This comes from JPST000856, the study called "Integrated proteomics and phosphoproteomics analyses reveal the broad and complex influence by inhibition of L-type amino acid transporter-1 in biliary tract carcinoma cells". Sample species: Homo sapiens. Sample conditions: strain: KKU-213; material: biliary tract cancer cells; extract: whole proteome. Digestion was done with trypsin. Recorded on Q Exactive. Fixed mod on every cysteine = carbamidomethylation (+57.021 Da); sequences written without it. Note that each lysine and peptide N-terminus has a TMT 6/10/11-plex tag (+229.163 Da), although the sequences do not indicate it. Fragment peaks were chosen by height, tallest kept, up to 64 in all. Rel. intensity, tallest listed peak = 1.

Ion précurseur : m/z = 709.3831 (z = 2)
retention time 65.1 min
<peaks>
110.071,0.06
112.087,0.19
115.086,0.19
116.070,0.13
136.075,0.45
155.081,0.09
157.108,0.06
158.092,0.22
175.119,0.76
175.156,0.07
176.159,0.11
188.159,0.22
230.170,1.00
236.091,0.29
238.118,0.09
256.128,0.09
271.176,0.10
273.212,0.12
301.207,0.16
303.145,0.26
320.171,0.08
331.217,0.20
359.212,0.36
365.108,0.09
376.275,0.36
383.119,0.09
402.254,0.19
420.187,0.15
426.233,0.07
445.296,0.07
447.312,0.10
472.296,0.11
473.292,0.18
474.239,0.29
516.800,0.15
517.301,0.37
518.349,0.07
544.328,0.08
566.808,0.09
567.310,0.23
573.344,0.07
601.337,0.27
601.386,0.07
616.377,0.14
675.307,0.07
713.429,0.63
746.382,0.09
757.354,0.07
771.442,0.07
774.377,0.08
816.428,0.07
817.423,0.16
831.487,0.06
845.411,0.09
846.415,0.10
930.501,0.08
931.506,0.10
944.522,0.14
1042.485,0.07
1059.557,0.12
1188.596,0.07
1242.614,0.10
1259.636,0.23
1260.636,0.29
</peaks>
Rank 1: EDGPEGLDK (moderate, 75%)
Measured neutral mass: 1416.752 Da
Interpreted peaks: intact tag = 230.17; a1 = 331.22; b1 = 359.21; y1 = 376.28; y2-H2O = 473.29; b2 = 474.24; b5 = 757.35; y7 = 944.52; b8 = 1042.49; y8 = 1059.56